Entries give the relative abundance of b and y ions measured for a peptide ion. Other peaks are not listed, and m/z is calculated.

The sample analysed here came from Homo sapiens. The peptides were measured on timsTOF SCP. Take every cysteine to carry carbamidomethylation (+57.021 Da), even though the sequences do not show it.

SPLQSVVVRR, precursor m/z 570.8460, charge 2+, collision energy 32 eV
298.1761 (1000) b3
426.2347 (667) b4
430.2885 (988) y3
529.3569 (642) y4
612.3351 (975) b6
628.4253 (111) y5
711.4036 (556) b7
715.4573 (1000) y6
810.4720 (556) b8
843.5159 (876) y7
966.5731 (691) b9

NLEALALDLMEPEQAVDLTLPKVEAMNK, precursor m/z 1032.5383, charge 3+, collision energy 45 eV
228.1343 (328) b2
357.1768 (299) b3
428.2140 (316) b4
541.2980 (477) b5
592.2759 (57) y5
612.3351 (86) b6
691.3444 (316) y6
725.4192 (437) b7
916.4921 (437) y8
942.0008 (466) y17^2+
1072.0424 (1000) y19^2+
1334.7004 (736) y24^2+

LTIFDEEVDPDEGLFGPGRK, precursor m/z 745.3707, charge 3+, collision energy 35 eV
457.2881 (836) y4
475.2915 (974) b4
514.3096 (362) y5
586.8066 (95) y11^2+
644.3200 (1000) y12^2+
758.3755 (888) y14^2+
880.4103 (983) y16^2+
947.4720 (78) b8
953.9445 (888) y17^2+
1010.4866 (1000) y18^2+
1075.5531 (854) y10

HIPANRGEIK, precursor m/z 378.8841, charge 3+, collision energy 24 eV
260.1969 (296) y2
348.2030 (345) b3
389.2395 (584) y3
419.2401 (542) b4
438.2278 (887) b8^2+
442.7511 (711) y8^2+
494.7698 (873) b9^2+
716.4050 (704) y6
787.4421 (1000) y7
884.4948 (416) y8

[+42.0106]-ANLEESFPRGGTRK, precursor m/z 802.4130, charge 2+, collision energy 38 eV
341.1819 (416) b3
470.2245 (1000) b4
518.3045 (438) y5
686.2991 (876) b6
771.4584 (494) y7